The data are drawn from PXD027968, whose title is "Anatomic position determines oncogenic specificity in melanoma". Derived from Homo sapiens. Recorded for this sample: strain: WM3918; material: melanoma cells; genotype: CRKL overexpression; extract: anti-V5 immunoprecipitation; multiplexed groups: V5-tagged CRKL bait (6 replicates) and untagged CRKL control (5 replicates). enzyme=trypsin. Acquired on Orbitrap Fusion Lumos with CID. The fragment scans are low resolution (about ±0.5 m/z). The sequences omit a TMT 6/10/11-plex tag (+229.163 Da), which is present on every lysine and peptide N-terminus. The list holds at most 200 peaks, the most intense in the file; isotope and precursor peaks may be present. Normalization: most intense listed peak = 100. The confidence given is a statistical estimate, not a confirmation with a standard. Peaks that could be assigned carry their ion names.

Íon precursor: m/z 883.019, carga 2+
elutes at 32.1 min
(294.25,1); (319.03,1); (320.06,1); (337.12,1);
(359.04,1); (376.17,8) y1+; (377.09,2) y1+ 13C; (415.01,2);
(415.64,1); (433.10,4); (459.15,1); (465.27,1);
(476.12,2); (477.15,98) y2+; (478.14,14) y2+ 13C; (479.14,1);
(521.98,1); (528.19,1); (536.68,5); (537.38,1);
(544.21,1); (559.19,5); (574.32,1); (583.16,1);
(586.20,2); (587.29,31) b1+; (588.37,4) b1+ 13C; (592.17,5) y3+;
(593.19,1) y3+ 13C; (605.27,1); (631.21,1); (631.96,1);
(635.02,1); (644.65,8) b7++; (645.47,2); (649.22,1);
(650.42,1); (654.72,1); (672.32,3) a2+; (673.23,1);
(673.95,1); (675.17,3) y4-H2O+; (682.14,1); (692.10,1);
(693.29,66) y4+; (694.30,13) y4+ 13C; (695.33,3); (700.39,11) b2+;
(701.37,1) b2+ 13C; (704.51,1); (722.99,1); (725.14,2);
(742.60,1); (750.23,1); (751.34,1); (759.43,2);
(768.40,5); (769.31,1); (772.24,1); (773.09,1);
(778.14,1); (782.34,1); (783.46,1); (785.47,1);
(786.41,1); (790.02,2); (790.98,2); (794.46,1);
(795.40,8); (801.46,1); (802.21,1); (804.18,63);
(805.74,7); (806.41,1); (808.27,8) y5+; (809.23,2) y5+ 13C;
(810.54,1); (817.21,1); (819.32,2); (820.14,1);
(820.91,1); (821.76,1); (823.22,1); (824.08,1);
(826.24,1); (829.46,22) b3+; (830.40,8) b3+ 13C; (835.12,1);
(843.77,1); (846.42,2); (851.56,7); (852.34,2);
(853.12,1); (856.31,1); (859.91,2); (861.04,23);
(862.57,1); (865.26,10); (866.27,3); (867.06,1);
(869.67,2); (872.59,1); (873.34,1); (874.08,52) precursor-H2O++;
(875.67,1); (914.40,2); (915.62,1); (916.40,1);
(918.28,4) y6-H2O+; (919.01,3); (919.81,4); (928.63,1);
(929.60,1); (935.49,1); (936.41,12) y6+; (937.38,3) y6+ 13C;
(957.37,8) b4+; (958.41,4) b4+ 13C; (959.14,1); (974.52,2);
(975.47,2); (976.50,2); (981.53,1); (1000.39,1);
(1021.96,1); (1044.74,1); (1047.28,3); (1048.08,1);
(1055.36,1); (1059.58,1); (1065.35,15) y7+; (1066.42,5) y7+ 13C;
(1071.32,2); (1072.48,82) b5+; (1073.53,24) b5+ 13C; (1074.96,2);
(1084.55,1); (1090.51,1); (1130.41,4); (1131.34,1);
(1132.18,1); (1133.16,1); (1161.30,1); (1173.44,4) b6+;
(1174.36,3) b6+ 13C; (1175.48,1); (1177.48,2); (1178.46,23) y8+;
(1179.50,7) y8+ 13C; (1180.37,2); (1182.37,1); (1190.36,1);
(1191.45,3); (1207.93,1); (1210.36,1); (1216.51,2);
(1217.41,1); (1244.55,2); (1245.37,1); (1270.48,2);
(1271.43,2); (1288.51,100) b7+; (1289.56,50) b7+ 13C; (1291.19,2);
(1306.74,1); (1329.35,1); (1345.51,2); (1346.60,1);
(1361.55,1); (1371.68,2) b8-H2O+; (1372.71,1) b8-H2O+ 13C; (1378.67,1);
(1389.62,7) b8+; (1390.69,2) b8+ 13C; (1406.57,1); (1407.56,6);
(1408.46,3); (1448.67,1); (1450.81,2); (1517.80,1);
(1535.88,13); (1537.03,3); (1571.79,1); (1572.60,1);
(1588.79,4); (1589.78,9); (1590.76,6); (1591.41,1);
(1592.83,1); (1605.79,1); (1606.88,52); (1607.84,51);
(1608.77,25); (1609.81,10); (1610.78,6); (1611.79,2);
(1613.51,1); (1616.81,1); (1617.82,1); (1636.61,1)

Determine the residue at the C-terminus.
The residue is lysine (K).

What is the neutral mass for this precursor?
The m/z less the proton mass (1.00728), all multiplied by 2, is 1764.023 Da.

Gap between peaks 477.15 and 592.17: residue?
Difference 115.02, in line with aspartate (D) (residue mass 115.03).

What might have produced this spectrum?
1) KIEQDTDTK [99%]